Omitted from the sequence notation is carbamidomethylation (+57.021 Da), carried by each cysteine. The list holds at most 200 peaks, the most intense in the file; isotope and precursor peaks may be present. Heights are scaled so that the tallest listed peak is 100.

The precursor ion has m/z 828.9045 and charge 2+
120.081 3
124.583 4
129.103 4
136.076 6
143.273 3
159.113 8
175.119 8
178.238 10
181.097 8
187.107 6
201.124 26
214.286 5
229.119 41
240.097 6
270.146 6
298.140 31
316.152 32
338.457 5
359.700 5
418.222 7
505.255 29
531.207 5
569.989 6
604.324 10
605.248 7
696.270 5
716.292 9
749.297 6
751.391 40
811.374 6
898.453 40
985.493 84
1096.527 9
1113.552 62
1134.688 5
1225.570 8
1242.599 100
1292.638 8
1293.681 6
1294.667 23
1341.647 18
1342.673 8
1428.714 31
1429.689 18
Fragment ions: 175.119: y1 +R, 418.222: y3 +GW, 505.255: y4 +S, 604.324: y5 +V, 751.391: y6 +F, 898.453: y7 +F, 985.493: y8 +S, 1113.552: y9 +Q, 1242.599: y10 +E, 1341.647: y11 +V, 1428.714: y12 +S, 229.119: b2 +VE, 316.152: b3 +S, 1096.527: y9-NH3, 1225.570: y10-NH3, 298.140: b3-H2O, 201.124: a2, 159.113: int. SV-CO, 187.107: int. SV, 120.081: imm F
Leading candidate: VESVEQSFFVSGWR
Est. probability: 0.99
PTMs: none | Formula: C76H109N19O23 | Cleavages seen: 11 of 13 | Protein match: Ecto-NOX disulfide-thiol exchanger 2-like (LOC113500355, A0A7E5W8F7) | Protein positions: 295-308 | Neutral mass: 1655.794 Da | Order not shown by the fragments: V1-E2, G12-W13

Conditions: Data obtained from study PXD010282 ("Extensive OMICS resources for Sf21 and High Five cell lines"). Species listed for the study: Spodoptera frugiperda and Trichoplusia ni. Sample conditions: strain: High Five; material: cells; extract: tryptic peptides, high pH reversed-phase prefractionated; method: MaxQuant Andromeda peak list, HCD FTMS. Proteolysis: trypsin. Note that fragments of known charge are reported as if singly charged.